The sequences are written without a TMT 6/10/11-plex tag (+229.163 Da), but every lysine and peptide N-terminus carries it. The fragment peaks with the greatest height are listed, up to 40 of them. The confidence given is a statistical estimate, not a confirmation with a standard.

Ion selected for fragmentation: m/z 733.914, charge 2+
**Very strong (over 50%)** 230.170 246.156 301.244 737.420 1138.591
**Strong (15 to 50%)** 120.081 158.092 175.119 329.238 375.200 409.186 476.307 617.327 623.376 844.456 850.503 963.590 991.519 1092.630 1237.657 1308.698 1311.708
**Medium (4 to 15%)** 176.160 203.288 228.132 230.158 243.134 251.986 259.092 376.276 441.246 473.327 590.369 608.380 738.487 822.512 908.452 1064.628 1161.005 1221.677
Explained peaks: 175.119 [y1]; 246.156 [y2]; 375.200 [y3]; 617.327 [y5]; 844.456 [y7]; 991.519 [y8]; 1138.591 [y9]; 329.238 [b1]; 476.307 [b2]; 623.376 [b3]; 737.420 [b4]; 850.503 [b5]; 963.590 [b6]; 1092.630 [b7]; 1221.677 [b8]; 158.092 [y1-17]; 301.244 [a1]; 822.512 [a5]; 1064.628 [a7]; 243.134 [int. LE]; 259.092 [int. EE]; 409.186 [int. FFN]; 120.081 [immonium F]; 230.170 [tag ion]
Peptide candidates:
#1 VFFNILEEAR [very strong]
Molecular formula: C66[13C]4H108N15[15N]O18 | Monoisotopic mass: 1465.8132 Da | Explained intensity: 77% | Organism: Canis lupus

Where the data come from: Sample organism: Canis lupus familiaris. Conditions of this sample: strain: MDCK-II. Proteolytic enzyme: trypsin. The spectra were recorded on Orbitrap Fusion Lumos.